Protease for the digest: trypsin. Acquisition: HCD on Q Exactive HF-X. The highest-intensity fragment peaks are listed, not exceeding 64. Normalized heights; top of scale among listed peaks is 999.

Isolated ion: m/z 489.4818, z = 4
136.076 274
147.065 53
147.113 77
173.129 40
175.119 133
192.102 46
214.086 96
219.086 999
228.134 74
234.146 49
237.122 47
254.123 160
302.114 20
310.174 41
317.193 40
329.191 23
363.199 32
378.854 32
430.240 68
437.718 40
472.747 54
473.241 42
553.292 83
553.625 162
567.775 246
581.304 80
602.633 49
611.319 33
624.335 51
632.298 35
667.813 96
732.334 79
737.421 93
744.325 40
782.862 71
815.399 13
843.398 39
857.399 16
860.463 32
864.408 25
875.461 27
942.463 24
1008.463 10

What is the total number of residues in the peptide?
It contains 15 residues.

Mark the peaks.
175.119 (y(1) +R), 437.718 (y(6)^2+), 567.775 (y(8)^2+ +PY), 378.854 (y(8)^3+), 632.298 (y(9)^2+ +E), 667.813 (y(10)^2+ +A), 732.334 (y(11)^2+ +E), 782.862 (y(12)^2+ +T), 228.134 (b(2) +VQ), 857.399 (y(6)-NH3), 363.199 (a(3)), 136.076 (immonium Y)

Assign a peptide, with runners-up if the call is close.
VQYTEAEPYHNYRER (99%)

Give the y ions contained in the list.
y1, y6, y8, y9, y10, y11 and y12.

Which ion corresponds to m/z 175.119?
The peak at m/z 175.119 is assigned to y(1), which represents the last residue (R), charge 1+.

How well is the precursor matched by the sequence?
+0.6 ppm, based on a calculated m/z of 489.4815.

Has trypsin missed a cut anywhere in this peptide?
Yes, 1: after R13.